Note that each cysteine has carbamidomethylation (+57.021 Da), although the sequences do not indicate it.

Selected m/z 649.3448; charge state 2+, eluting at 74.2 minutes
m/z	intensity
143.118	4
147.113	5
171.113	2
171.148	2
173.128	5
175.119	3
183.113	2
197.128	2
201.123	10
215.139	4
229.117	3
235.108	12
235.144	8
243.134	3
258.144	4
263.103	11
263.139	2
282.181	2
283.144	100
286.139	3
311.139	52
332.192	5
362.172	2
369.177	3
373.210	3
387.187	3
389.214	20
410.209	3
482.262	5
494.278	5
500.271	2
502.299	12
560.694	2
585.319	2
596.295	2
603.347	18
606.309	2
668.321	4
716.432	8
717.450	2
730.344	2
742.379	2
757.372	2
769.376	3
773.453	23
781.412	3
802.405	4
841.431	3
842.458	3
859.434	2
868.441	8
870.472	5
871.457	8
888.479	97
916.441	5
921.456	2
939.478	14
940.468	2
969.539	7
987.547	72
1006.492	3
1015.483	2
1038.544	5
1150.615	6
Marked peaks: 147.113: y(1) +K | 332.192: y(3) +GQ | 389.214: y(4) +G | 502.299: y(5) +L | 603.347: y(6) +T | 716.432: y(7) +L | 773.453: y(8) +G | 888.479: y(9) +N[+0.9840] | 987.547: y(10) +V | 494.278: y(10)^2 | 1150.615: y(11) +Y | 311.139: b(2) +FY | 410.209: b(3) +V | 258.144: y(2)-NH3 | 870.472: y(9)-H2O | 871.457: y(9)-NH3 | 969.539: y(10)-H2O | 1006.492: b(10)-NH3 | 283.144: a(2) | 143.118: internal GL-CO | 171.113: internal GL | 197.128: internal LT-H2O | 215.139: internal LT | 235.144: internal YV-CO | 263.139: internal YV | 286.139: internal N[+0.9840]GL | 387.187: internal N[+0.9840]GLT
Suggested sequence: FYVN[+0.9840]GLTLGGQK (confidence 0.99)
Precursor error: +2.8 ppm
Matched intensity: 77%
Bonds covered: 10 of 11
Organism: Homo sapiens
Order not fixed by the main ion series: G10-Q11

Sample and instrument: Sample: Homo sapiens. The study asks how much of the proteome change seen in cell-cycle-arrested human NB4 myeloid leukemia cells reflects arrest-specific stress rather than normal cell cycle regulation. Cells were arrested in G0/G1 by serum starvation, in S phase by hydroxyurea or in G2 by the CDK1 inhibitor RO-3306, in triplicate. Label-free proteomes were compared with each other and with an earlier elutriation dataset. Sample details: strain: NB4; material: cells; medium: RPMI-1640; method: label-free nanoLC-MS/MS, Q Exactive, Top10 HCD. The technique used to fragment the peptides was HCD.